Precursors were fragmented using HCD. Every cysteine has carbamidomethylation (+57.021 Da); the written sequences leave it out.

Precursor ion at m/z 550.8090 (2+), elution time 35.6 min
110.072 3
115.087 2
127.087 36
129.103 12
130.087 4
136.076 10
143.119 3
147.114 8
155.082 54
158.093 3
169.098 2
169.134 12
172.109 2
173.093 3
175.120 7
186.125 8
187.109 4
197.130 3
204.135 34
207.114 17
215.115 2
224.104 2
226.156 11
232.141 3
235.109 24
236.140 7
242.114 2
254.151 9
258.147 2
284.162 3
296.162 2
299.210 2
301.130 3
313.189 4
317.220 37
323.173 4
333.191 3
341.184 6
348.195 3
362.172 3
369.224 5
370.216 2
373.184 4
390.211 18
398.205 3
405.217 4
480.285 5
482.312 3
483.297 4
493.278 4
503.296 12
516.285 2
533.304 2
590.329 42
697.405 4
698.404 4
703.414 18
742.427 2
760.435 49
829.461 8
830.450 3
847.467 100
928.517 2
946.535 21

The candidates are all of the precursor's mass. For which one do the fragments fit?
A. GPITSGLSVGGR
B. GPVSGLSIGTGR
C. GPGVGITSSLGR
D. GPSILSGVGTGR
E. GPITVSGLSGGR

B (GPVSGLSIGTGR).

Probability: 99%
Explained peaks:
y1	175.12
y2	232.14
y3	333.19
y4	390.21
y5	503.30
y6	590.33
y7	703.41
y8	760.44
y9	847.47
y10	946.54
b2	155.08
b3	254.15
b4	341.18
b5	398.21
y1-NH3	158.09
y2-NH3	215.12
y4-NH3	373.18
y8-H2O	742.43
y9-H2O	829.46
y10-H2O	928.52
b3-H2O	236.14
b4-H2O	323.17
b6-H2O	493.28
a2	127.09
a3	226.16
a4	313.19
int VS-H2O	169.10
int PV-CO	169.13
int VS	187.11
int PV	197.13
int SGL	258.15
int PVS	284.16